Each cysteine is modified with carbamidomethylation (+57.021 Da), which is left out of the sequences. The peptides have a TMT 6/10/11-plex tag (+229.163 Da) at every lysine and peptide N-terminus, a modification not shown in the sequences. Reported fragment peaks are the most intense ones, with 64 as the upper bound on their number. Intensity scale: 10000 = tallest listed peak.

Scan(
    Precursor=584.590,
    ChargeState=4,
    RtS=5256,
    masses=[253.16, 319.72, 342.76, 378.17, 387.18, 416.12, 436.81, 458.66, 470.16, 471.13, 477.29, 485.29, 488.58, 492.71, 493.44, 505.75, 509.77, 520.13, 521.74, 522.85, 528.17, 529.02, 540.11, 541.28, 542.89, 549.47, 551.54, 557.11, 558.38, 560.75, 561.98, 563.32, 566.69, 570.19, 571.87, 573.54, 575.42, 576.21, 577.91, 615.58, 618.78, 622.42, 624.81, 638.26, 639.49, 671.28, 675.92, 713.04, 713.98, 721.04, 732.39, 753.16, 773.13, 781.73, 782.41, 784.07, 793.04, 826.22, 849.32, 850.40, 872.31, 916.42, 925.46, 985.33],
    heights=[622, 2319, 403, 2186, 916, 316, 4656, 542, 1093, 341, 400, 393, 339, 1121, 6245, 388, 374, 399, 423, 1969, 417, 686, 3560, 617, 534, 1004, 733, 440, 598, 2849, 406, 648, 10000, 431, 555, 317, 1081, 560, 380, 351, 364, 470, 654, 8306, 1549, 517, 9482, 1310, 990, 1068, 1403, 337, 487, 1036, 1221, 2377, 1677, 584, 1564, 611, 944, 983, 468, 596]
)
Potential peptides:
#1 VTGQSAVLPCVVSGLPAPVVR	90%
PTMs: only the fixed ones; Chemical formula: C101[13C]4H180N27[15N]O29S; Calculated monoisotopic mass: 2334.3296 Da; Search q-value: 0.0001; Protein: Neogenin (Neo1, P97798); Position in protein: 272-292; Taxon: Mus musculus
Peak annotations: y13++ = 675.92 | y6+ = 638.26 | b8++ = 493.44 | b7++ = 436.81 | b14-H2O++ = 784.07 | y6++ = 319.72 | b14++ = 793.04 | b15++ = 849.32 | y14++ = 732.39 | y15++ = 782.41 | y4+ = 470.16 | b12++ = 721.04 | b7+ = 872.31 | y4+ isotope = 471.13

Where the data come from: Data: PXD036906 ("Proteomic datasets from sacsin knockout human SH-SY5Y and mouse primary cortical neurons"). The sample material stems from Mus musculus. The sample was digested using trypsin. Fragmentation method: CID. Low-resolution MS/MS; allow 0.5 m/z on fragment masses.